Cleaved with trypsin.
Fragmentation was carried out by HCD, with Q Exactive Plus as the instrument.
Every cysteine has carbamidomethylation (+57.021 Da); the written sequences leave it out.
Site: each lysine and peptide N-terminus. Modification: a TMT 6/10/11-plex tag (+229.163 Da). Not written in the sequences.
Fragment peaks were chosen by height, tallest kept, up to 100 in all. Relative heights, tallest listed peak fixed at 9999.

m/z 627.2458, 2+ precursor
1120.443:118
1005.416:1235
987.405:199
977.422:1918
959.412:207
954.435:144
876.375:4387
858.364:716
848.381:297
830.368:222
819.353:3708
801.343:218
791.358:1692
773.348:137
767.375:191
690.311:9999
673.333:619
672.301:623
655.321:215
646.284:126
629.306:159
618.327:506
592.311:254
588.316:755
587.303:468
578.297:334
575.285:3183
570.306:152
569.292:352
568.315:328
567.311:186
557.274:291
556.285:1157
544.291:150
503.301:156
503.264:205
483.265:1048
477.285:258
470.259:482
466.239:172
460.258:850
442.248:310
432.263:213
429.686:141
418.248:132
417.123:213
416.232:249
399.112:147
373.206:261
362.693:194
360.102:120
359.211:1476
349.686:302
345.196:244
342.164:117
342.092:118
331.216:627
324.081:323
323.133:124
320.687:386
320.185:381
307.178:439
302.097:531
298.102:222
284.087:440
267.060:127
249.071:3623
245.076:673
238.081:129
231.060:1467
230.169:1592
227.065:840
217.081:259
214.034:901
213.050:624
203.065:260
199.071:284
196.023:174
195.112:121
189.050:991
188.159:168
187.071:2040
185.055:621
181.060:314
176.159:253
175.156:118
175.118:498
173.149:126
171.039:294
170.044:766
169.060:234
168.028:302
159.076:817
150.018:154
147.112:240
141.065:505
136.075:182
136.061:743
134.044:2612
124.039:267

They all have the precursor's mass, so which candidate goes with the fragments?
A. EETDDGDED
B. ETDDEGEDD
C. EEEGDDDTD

Option B: ETDDEGEDD.

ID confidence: firm
Peak annotations:
y1	134.044
internal-EG-CO	159.076
internal-EG-H2O	169.060
internal-EG	187.071
internal-TD-H2O	199.071
internal-TD	217.081
internal-DE-H2O	227.065
whole tag	230.169
y2-H2O	231.060
internal-DE	245.076
y2	249.071
internal-DEG-H2O	284.087
internal-DEG	302.097
a1	331.216
b1	359.211
y3-H2O	360.102
y4-H2O	417.123
a2	432.263
b2-H2O	442.248
b2	460.258
b3-H2O	557.274
b3	575.285
b4-H2O	672.301
b4	690.311
a5	791.358
b5-H2O	801.343
b5	819.353
a6	848.381
b6-H2O	858.364
b6	876.375
a7	977.422
b7-H2O	987.405
b7	1005.416
b8	1120.443